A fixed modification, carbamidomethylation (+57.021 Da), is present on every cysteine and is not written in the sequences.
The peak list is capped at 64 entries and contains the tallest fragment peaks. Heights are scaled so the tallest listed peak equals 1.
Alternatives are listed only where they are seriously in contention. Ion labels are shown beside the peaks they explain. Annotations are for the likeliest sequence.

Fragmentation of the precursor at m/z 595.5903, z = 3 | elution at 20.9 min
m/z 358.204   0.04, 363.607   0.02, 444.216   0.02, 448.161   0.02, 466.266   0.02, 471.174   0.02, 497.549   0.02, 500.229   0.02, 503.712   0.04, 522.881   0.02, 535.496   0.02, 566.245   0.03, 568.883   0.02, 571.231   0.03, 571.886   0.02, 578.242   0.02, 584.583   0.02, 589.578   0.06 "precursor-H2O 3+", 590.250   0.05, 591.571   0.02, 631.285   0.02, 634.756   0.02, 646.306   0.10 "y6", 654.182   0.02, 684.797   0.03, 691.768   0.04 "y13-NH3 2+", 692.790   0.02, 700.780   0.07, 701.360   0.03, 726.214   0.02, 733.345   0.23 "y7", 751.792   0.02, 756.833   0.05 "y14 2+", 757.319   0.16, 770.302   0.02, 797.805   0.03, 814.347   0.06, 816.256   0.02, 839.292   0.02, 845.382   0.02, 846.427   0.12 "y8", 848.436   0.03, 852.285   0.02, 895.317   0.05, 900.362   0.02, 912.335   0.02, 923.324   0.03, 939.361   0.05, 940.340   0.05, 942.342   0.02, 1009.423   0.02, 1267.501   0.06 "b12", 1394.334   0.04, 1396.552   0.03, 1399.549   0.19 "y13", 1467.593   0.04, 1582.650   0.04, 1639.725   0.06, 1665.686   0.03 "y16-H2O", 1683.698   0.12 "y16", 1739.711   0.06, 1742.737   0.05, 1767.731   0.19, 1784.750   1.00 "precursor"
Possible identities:
  TGNLGDNITISQQADGK with an iron(III) ion in place of three protons (+52.911 Da); the site is not settled - 40%
Neutral mass: 1783.749 Da

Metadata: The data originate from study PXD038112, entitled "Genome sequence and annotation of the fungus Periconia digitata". The sample material stems from Periconia digitata. Experimental condition: strain: Y3 (CNCM I-4278); material: mycelium. Proteins were digested with trypsin. MS instrument: timsTOF Pro.